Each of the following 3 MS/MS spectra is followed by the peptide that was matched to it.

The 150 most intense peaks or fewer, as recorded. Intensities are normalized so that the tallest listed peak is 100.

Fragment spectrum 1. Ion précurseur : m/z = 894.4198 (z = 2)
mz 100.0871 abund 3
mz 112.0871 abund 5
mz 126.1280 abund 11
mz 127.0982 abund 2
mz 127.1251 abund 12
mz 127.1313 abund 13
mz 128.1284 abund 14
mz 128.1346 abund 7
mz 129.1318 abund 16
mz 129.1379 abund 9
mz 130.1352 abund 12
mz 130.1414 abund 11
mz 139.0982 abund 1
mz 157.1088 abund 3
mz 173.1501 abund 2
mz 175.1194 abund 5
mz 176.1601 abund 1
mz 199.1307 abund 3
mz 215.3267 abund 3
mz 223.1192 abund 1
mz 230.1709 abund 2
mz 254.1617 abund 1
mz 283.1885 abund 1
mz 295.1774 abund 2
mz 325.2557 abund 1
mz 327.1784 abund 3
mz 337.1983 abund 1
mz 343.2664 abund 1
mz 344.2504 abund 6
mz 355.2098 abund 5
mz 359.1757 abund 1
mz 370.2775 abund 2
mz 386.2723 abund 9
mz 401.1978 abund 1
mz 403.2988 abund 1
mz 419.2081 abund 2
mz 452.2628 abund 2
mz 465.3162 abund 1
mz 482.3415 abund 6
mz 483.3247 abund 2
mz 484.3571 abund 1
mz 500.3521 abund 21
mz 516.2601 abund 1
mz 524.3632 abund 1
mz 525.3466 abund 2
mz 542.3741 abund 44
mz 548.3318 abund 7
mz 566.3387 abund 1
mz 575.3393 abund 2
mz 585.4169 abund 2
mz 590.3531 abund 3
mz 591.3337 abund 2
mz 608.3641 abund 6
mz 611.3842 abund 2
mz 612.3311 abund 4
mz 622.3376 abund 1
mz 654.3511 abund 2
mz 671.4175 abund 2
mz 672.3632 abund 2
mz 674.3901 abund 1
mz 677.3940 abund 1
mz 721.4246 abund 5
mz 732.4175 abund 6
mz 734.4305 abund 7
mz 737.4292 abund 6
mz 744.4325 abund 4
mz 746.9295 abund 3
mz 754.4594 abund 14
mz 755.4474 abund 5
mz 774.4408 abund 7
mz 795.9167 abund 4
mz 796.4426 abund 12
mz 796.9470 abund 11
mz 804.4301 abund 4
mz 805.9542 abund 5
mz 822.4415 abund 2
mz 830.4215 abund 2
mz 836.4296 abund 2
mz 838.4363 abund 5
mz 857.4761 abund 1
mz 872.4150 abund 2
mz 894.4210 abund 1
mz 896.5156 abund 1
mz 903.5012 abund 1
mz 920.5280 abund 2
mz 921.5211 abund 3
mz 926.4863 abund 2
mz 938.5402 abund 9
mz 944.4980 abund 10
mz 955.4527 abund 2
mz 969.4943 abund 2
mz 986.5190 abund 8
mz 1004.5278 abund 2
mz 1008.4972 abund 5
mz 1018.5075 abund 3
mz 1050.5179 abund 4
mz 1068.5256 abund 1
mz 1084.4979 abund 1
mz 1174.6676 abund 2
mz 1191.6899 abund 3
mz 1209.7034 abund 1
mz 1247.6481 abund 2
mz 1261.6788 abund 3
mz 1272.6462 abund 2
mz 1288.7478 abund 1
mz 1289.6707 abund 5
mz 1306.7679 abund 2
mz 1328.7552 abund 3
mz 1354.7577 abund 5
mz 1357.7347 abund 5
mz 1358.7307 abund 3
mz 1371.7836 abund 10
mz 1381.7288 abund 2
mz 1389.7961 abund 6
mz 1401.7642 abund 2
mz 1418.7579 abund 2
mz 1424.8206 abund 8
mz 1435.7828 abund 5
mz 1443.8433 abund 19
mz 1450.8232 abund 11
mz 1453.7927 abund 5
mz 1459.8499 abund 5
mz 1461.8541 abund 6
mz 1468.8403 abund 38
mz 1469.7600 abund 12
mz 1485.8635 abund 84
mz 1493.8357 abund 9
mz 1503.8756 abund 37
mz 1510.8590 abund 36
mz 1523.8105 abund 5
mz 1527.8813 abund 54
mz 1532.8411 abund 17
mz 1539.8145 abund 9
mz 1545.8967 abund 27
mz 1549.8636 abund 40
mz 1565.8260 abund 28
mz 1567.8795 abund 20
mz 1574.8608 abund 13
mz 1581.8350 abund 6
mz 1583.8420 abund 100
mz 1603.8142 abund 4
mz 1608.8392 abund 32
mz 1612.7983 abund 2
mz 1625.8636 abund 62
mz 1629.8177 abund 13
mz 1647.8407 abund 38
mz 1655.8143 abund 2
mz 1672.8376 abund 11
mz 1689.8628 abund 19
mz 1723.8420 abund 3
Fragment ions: 175.1194 -> y1 +R; 419.2081 -> y3 +PM(+15.99); 672.3632 -> y5 +PR; 386.2723 -> b1 +(+229.16)-R; 542.3741 -> b2 +R; 671.4175 -> b3 +E; 157.1088 -> y1-18; 355.2098 -> y3-64; 401.1978 -> y3-18; 608.3641 -> y5-64; 838.4363 -> y7-98; 872.4150 -> y7-64; 524.3632 -> b2-18; 525.3466 -> b2-17; 754.4594 -> b4-98; 1018.5075 -> b6-98; 894.4210 -> prec^2; 112.0871 -> immonium R-17; 230.1709 -> tag ion; 126.1280 -> reporter ion; 127.1251 -> reporter ion; 127.1313 -> reporter ion; 128.1284 -> reporter ion; 128.1346 -> reporter ion; 129.1318 -> reporter ion; 129.1379 -> reporter ion; 130.1352 -> reporter ion; 130.1414 -> reporter ion
Hits: {"(+229.16)-RRET(+79.97)PS(+79.97)PRPM(+15.99)R": "90%"}

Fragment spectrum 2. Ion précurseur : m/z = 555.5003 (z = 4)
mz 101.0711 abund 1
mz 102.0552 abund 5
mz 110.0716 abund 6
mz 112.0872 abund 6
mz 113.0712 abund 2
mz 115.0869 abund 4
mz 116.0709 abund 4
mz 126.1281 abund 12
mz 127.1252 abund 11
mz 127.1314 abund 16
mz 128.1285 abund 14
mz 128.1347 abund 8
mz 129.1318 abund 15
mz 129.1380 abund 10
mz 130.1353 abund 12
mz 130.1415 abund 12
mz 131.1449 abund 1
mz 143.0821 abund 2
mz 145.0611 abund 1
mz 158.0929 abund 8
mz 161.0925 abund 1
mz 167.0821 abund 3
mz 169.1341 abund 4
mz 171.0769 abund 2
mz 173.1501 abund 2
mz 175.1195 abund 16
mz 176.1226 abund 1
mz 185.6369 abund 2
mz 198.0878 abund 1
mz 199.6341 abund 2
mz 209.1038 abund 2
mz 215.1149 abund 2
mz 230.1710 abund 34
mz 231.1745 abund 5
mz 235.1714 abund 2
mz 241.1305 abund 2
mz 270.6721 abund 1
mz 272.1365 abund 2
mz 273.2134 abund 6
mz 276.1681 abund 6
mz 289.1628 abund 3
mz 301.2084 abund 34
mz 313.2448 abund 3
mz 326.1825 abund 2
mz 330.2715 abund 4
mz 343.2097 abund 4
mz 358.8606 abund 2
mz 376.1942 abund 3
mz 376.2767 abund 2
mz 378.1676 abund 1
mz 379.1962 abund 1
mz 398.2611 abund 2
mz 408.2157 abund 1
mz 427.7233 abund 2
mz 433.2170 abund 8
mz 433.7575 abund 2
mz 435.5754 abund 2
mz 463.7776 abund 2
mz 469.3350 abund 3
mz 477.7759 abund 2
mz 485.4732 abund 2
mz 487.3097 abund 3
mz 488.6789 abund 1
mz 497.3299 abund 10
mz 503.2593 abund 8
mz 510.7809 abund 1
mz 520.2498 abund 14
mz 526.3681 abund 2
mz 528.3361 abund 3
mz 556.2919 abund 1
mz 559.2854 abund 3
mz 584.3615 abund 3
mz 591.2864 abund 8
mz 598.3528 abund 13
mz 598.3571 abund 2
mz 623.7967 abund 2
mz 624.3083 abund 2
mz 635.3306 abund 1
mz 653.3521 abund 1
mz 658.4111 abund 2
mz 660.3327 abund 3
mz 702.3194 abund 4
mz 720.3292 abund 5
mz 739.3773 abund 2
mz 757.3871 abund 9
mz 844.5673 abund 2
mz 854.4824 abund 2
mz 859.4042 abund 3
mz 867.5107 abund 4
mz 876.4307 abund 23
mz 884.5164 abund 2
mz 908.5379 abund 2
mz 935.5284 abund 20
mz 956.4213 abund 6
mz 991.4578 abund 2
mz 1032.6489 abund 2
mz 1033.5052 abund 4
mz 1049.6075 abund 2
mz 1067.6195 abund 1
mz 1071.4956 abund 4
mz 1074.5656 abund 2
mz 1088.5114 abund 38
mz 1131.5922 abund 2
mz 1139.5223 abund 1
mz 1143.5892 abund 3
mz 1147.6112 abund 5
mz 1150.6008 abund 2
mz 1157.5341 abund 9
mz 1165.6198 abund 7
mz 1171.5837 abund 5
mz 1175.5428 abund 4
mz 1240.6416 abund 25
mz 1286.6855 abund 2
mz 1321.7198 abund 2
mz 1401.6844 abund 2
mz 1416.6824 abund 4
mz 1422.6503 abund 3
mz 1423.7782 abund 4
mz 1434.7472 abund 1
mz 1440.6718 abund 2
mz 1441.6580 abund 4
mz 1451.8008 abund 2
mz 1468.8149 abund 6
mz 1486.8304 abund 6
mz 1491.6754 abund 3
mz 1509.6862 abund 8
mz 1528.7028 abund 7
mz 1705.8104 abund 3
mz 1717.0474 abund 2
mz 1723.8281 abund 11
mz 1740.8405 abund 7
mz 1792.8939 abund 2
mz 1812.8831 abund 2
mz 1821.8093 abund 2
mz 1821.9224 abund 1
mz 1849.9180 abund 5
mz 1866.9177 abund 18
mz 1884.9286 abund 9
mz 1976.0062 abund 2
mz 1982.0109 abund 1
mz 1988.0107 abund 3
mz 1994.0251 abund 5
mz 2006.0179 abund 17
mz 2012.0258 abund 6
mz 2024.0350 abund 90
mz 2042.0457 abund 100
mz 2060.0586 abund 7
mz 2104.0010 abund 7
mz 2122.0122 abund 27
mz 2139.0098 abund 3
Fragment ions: 175.1195 -> y1 +R; 289.1628 -> y3 +GG; 376.1942 -> y4 +S; 433.2170 -> y5 +G; 520.2498 -> y6 +S; 591.2864 -> y7 +A; 720.3292 -> y8 +E; 876.4307 -> y9 +R; 991.4578 -> y10 +D; 1088.5114 -> y11 +P; 301.2084 -> b1 +(+229.16)-A; 398.2611 -> b2 +P; 497.3299 -> b3 +V; 584.3615 -> b4 +S; 158.0929 -> y1-17; 215.1149 -> y2-17; 272.1365 -> y3-17; 702.3194 -> y8-18; 859.4042 -> y9-17; 1157.5341 -> y12-98; 433.7575 -> b7-98^2; 1033.5052 -> b8-98; 1401.6844 -> b11-98; 273.2134 -> a1; 469.3350 -> a3; 102.0552 -> immonium E; 112.0872 -> immonium R-17; 230.1710 -> tag ion; 126.1281 -> reporter ion; 127.1252 -> reporter ion; 127.1314 -> reporter ion; 128.1285 -> reporter ion; 128.1347 -> reporter ion; 129.1318 -> reporter ion; 129.1380 -> reporter ion; 130.1353 -> reporter ion; 130.1415 -> reporter ion; 131.1449 -> reporter ion; 176.1226 -> y1 13C; 231.1745 -> tag ion 13C
Hits: {"(+229.16)-APVSGS(+79.97)RS(+79.97)PDREASGSGGR": "90%", "(+229.16)-APVS(+79.97)GSRS(+79.97)PDREASGSGGR": "10%"}
Positional isomers that this scan does not fully resolve.

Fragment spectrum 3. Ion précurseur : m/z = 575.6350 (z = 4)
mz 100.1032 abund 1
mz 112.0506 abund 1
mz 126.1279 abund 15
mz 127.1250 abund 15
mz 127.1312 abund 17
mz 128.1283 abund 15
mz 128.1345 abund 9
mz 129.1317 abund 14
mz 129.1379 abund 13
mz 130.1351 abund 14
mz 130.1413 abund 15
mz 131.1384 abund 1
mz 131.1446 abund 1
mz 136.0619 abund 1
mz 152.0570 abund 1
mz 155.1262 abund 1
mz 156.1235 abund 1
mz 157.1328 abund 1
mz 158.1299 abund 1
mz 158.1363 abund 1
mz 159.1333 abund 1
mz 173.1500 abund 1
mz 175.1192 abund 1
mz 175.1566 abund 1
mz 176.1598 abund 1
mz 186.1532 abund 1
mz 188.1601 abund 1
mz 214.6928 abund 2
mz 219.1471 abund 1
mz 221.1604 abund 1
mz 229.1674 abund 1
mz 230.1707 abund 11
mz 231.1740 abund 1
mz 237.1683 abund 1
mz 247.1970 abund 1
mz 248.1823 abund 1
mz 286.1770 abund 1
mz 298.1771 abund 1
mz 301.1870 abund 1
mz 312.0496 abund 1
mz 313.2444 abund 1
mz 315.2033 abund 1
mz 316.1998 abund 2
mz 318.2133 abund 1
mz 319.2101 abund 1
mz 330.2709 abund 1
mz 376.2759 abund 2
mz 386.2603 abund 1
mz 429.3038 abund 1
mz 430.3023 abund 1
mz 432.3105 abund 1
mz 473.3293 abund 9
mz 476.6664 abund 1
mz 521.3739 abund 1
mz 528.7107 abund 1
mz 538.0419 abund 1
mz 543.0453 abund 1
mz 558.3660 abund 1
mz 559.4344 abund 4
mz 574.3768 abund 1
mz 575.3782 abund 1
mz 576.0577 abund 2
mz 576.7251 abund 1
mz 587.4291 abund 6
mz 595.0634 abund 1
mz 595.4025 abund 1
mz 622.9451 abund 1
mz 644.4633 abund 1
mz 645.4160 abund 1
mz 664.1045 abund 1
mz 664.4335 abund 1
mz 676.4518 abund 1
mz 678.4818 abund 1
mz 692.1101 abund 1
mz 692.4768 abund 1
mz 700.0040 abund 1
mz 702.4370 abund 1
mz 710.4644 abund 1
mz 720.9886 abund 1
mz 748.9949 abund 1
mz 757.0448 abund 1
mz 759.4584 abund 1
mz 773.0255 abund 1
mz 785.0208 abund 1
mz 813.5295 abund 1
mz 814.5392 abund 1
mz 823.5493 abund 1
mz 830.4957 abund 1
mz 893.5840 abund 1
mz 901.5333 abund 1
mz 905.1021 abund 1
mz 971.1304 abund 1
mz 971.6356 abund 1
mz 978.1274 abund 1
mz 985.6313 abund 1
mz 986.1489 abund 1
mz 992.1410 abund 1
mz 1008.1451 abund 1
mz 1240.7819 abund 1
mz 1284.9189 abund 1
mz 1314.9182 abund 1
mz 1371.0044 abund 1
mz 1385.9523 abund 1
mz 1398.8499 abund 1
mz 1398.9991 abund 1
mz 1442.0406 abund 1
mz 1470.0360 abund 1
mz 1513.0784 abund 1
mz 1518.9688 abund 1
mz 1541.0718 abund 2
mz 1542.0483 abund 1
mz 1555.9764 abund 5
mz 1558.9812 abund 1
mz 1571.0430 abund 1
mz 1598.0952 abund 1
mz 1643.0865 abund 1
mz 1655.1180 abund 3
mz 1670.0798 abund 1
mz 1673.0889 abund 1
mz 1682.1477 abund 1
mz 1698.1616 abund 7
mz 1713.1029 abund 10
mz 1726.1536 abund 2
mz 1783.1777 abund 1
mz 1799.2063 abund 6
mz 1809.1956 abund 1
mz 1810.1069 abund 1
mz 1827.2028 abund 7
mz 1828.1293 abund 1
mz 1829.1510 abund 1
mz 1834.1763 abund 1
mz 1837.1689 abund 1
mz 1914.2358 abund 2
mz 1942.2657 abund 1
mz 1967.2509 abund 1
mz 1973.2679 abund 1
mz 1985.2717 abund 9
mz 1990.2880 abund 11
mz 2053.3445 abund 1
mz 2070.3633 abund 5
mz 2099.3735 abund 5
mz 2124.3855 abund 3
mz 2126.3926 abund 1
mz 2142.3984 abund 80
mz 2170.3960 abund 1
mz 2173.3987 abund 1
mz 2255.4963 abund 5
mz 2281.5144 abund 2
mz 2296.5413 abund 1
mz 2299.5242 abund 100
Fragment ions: 376.2759 -> y1 +K(+229.16); 473.3293 -> y2 +P; 237.1683 -> y2^2; 645.4160 -> y4 +AT; 702.4370 -> y5 +G; 759.4584 -> y6 +G; 830.4957 -> y7 +A; 901.5333 -> y8 +A; 1713.1029 -> y11 +PK(+229.16)K(+229.16); 587.4291 -> b1 +(+229.16)-K(+229.16); 521.3739 -> b3^2 +PK(+229.16); 1398.9991 -> b4 +K(+229.16); 700.0040 -> b4^2; 1470.0360 -> b5 +A; 1541.0718 -> b6 +A; 1598.0952 -> b7 +G; 1655.1180 -> b8 +G; 1726.1536 -> b9 +A; 1827.2028 -> b10 +T; 1240.7819 -> y9-18; 1809.1956 -> b10-18; 905.1021 -> b10-18^2; 559.4344 -> a1; 1371.0044 -> a4; 1442.0406 -> a5; 1513.0784 -> a6; 1698.1616 -> a9; 1799.2063 -> a10; 2299.5242 -> prec; 230.1707 -> tag ion; 126.1279 -> reporter ion; 127.1250 -> reporter ion; 127.1312 -> reporter ion; 128.1283 -> reporter ion; 128.1345 -> reporter ion; 129.1317 -> reporter ion; 129.1379 -> reporter ion; 130.1351 -> reporter ion; 130.1413 -> reporter ion; 131.1384 -> reporter ion; 131.1446 -> reporter ion; 231.1740 -> tag ion 13C
Hits: {"(+229.16)-K(+229.16)PK(+229.16)K(+229.16)AAGGATPK(+229.16)": "90%"}

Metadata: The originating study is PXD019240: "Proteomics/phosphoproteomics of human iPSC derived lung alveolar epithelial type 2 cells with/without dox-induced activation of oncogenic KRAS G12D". The material is from Homo sapiens. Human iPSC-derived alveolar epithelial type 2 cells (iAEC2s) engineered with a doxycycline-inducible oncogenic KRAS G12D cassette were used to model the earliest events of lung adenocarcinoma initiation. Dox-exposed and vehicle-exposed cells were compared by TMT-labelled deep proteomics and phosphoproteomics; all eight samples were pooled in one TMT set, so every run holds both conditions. Proteolysis was carried out with trypsin. What were the spectra measured on? Q Exactive HF-X. Processing: isotope clusters collapsed and converted to charge 1; other peaks left as measured.